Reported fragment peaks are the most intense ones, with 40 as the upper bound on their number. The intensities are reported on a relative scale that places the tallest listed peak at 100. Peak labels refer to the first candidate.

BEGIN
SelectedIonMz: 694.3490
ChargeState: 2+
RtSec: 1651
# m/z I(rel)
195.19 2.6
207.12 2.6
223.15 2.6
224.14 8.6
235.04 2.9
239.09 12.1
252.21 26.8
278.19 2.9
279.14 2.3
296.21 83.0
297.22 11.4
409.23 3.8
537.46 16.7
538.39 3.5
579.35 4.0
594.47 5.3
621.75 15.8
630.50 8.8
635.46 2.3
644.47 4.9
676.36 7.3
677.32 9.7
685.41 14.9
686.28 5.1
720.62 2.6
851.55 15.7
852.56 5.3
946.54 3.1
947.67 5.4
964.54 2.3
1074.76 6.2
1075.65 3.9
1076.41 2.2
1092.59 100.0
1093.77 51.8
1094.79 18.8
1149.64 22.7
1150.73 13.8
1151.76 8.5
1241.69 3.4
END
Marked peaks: 409.23 (y3), 537.46 (y4), 1092.59 (y9), 296.21 (b2), 851.55 (b7), 1241.69 (b10), 621.75 (b10 2+), 1074.76 (y9-H2O), 278.19 (b2-H2O), 685.41 (precursor-H2O 2+), 538.39 (y4 isotope), 852.56 (b7 isotope), 1093.77 (y9 isotope)
Potential peptides: {"TH(cam)PETLDKFDK": "30%", "(cam)-THPETLDKFDK": "10%", "none of these": "60%"}
Positional isomers that this scan does not fully resolve.
Observed mass: 1386.683 Da

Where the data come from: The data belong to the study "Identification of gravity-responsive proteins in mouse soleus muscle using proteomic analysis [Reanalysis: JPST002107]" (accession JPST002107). Organism of origin: Mus musculus. Experimental condition: strain: C57BL/6J; material: soleus muscle; treatment: spaceflight. The peptides result from digestion with trypsin. The instrument in this experiment was LTQ Orbitrap Elite. Expect fragment mass errors of up to 0.5 m/z.